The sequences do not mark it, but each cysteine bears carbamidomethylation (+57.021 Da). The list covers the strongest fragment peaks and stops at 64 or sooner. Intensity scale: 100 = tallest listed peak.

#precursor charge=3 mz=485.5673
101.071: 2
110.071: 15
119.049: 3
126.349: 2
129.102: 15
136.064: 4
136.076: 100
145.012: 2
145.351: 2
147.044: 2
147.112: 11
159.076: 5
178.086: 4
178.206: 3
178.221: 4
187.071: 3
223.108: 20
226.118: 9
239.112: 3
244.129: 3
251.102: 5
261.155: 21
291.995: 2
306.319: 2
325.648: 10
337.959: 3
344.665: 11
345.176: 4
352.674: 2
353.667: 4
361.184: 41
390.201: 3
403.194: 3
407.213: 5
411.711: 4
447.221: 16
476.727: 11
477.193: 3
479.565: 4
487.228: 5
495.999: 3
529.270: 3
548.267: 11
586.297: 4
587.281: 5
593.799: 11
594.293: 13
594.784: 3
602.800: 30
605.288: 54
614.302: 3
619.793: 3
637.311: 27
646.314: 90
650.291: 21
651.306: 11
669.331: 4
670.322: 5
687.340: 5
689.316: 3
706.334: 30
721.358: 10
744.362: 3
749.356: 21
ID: YSQRDVTGTGENK
Posterior probability: 99%
Mods: none
Calculated monoisotopic mass: 1453.6797 Da
Mass error: +0.2 ppm
Backbone bonds with an ion: 10 of 12
Observed mass: 1453.680 Da
Specificity: one end was not made by the enzyme
Order not shown by the fragments: Q3-D5
Fragment assignments:
- 136.08: imm Y
- 646.31: y12++
- 605.29: y6
- 706.33: y7
- 602.80: y11++
- 637.31: y12-H2O++
- 650.29: b5
- 261.16: y2
- 749.36: b6
- 223.11: a2
- 447.22: y4
- 129.10: y1-H2O
- 594.29: y11-NH3++
- 593.80: y11-H2O++
- 344.67: y7-H2O++
- 147.11: y1
- 548.27: y5
- 721.36: a6
- 325.65: b5++
- 587.28: y6-H2O
- 251.10: b2
- 159.08: int(TG)
- 487.23: int(SQRD)
- 353.67: y7++
- 479.57: precursor-H2O+++
- 187.07: int(GE)
- 689.32: y7-NH3
- 244.13: y2-NH3
- 390.20: y3
- 594.78: y11-NH3++ M+1
- 101.07: imm Q

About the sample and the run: Recorded for this sample: run type: standard; material: synthetic tryptic peptide pool. The peptide ions were fragmented by HCD; the mass spectrometer was Orbitrap Fusion ETD. Source: synthetic peptides.